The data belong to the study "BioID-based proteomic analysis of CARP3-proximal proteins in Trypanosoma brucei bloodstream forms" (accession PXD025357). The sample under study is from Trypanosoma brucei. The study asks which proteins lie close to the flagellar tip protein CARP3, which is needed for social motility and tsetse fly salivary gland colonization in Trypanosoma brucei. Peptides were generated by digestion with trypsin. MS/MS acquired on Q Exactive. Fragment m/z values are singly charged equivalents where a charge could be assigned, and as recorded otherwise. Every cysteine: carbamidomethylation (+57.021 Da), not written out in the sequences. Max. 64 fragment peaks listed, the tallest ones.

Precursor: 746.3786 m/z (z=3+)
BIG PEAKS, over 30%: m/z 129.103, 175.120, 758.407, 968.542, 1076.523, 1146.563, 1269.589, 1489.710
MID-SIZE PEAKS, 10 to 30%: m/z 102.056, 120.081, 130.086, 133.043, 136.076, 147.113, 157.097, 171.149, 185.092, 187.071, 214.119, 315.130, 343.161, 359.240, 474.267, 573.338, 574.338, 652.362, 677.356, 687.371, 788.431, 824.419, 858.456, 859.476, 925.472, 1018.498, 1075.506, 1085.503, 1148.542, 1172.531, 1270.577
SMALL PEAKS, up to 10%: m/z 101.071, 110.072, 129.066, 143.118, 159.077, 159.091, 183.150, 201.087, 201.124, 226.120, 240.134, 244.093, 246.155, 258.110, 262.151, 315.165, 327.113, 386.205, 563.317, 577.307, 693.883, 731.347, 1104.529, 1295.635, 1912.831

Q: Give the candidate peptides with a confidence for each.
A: KAVTTADAPLPSCTFNTTVSR
Confidence in the match: 99%
Also possible: none

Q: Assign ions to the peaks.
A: 1269.589: y11 | 758.407: b8 | 968.542: b10 | 175.120: y1 | 925.472: y8 | 824.419: y7 | 687.371: b7 | 120.081: imm F | 677.356: y6 | 1085.503: y9 | 133.043: imm C(cam) | 1172.531: y10 | 1295.635: b13-NH3 | 262.151: y2 | 258.110: int(ADA) | 563.317: y5

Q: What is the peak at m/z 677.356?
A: At m/z 677.356: y6, corresponding to the last 6 residues (NTTVSR), charge 1+.

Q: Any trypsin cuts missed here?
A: Yes; the enzyme missed 1, after K1.

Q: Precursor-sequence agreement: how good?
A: That is an error of -0.8 ppm, since the calculated m/z is 746.3792.

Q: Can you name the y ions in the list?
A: y1, y2, y5, y6, y7, y8, y9, y10 and y11.